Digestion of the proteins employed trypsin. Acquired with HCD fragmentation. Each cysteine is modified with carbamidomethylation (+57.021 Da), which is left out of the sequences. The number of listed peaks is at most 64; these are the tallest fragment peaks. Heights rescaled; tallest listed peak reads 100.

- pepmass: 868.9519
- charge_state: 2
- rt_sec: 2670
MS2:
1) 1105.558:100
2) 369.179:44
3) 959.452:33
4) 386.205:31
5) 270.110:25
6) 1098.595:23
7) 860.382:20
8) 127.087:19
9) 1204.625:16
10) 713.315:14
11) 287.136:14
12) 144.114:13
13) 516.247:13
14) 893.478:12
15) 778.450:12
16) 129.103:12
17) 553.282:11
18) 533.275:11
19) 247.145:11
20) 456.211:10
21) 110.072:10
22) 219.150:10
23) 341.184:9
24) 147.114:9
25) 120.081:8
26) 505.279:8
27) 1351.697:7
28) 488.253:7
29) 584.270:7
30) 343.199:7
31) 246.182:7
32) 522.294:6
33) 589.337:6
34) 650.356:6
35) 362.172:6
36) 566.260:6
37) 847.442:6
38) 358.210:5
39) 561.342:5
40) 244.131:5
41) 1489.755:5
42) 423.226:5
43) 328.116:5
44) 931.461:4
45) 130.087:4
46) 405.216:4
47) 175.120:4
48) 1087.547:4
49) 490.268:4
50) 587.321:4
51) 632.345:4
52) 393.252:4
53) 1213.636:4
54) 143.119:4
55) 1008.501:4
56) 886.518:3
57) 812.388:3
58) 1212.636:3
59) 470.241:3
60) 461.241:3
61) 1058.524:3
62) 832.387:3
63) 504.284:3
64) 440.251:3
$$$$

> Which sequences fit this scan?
{"[+43.0058]-KDVFVPDDKQEFVK": "almost certain"}

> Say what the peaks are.
147.114  y1+ +K
246.182  y2+ +V
393.252  y3+ +F
522.294  y4+ +E
650.356  y5+ +Q
778.450  y6+ +K
893.478  y7+ +D
1008.501  y8+ +D
1105.558  y9+ +P
553.282  y9++
1204.625  y10+ +V
1351.697  y11+ +F
287.136  b2+ +[+43.0058]-KD
386.205  b3+ +V
533.275  b4+ +F
632.345  b5+ +V
959.452  b8+ +PDD
1087.547  b9+ +K
129.103  y1-H2O+
130.087  y1-NH3+
504.284  y4-H2O+
270.110  b2-NH3+
369.179  b3-NH3+
516.247  b4-NH3+
144.114  a1+
358.210  a3+
505.279  a4+
931.461  a8+
219.150  int. VF-CO
244.131  int. DK
247.145  int. VF
328.116  int. PDD
362.172  int. DVF
456.211  int. PDDK
461.241  int. DVFV
584.270  int. PDDKQ
713.315  int. PDDKQE
120.081  imm F

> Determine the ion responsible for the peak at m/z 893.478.
m/z 893.478 is identified as y7+, representing the last 7 residues (DKQEFVK), charge 1+.